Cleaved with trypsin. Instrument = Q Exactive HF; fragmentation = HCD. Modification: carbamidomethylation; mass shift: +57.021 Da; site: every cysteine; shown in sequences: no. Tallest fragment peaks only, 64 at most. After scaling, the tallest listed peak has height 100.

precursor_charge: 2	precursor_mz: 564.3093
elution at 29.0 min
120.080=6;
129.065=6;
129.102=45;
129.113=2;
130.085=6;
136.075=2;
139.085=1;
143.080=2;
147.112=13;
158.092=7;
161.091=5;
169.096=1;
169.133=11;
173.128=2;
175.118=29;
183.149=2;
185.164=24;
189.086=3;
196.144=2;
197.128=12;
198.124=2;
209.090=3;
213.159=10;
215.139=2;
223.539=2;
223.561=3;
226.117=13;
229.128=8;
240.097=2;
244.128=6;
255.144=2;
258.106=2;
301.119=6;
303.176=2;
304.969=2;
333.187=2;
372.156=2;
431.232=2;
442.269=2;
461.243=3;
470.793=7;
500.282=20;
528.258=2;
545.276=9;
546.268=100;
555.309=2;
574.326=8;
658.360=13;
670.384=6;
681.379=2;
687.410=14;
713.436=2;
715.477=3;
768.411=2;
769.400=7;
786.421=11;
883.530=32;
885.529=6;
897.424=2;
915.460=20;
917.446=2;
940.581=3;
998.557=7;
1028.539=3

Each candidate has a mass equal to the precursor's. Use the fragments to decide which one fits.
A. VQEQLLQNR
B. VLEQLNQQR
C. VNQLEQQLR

Answer B: VLEQLNQQR.

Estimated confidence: 99%
Fragment matches: 129.113 Imm-R | 158.092 y1-NH3 | 175.118 y1 | 185.164 a2 | 213.159 b2 | 303.176 y2 | 431.232 y3 | 545.276 y4 | 555.309 precursor-H2O++ | 658.360 y5 | 786.421 y6 | 915.460 y7 | 1028.539 y8
Looks chimeric with: KDPVLLQGTR/2 at m/z 563.83, with 244.128 b2 | 333.187 y3 | 461.243 y4 | 574.326 y5 | 687.410 y6 | 883.530 y8 | 998.557 y9